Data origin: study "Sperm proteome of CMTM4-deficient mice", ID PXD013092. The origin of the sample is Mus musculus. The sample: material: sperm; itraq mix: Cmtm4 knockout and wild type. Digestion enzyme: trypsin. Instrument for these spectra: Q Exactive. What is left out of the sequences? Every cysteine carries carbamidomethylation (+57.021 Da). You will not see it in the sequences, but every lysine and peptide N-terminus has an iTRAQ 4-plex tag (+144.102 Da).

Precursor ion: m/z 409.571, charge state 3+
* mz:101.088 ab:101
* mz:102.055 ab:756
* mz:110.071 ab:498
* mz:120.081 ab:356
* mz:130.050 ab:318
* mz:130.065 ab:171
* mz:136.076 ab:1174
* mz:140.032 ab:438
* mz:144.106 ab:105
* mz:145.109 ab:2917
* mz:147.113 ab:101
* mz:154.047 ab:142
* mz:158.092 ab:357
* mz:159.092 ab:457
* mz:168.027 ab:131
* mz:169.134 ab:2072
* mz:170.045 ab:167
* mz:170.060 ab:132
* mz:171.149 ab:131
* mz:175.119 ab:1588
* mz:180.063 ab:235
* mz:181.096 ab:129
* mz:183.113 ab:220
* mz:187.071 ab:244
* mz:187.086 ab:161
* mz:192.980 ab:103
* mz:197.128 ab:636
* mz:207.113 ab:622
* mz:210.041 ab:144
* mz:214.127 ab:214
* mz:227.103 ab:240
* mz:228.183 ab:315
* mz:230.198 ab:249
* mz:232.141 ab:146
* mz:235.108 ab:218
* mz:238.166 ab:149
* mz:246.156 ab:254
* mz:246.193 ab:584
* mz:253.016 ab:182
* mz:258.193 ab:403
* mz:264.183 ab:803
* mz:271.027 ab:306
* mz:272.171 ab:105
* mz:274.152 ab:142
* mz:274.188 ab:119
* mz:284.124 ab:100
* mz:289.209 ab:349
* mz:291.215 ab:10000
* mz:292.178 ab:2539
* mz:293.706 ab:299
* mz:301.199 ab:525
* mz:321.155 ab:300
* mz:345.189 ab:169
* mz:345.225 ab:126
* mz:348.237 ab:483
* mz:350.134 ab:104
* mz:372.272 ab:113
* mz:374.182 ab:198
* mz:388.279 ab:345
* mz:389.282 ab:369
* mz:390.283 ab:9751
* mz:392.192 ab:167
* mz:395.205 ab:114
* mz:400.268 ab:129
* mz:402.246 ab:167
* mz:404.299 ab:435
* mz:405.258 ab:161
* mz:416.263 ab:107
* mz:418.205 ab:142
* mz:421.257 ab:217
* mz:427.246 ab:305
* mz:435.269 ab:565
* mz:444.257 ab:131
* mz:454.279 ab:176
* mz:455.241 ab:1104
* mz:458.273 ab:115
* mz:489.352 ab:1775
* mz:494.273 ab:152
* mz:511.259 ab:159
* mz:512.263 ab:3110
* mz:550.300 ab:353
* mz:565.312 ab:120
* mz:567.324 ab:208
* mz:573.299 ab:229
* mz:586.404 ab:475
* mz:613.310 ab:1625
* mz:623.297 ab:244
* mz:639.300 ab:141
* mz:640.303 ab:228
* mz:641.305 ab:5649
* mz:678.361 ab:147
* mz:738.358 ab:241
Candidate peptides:
* FYGEPVVK [99%]
Modified residues: only the fixed ones | Calculated mass: 1225.6950 Da | Matched intensity: 73% | Backbone bonds with an ion: 7 of 7 | Organism: Mus musculus
Peak assignments: imm. E = 102.055, imm. F = 120.081, imm. Y = 136.076, intact tag = 145.109, internal PV-CO = 169.134, internal GE = 187.071, internal PV = 197.128, internal EP = 227.103, a(1)+ = 264.183, y(1)-NH3+ = 274.188, internal GEP = 284.124, y(1)+ = 291.215, b(1)+ = 292.178, y(4)++ = 293.706, internal YGE = 350.134, y(2)-H2O+ = 372.272, y(2)+ = 390.283, a(2)+ = 427.246, b(2)+ = 455.241, y(3)+ = 489.352, b(3)+ = 512.263, y(4)+ = 586.404, a(4)+ = 613.310, b(4)-H2O+ = 623.297, b(4)+ = 641.305, b(5)+ = 738.358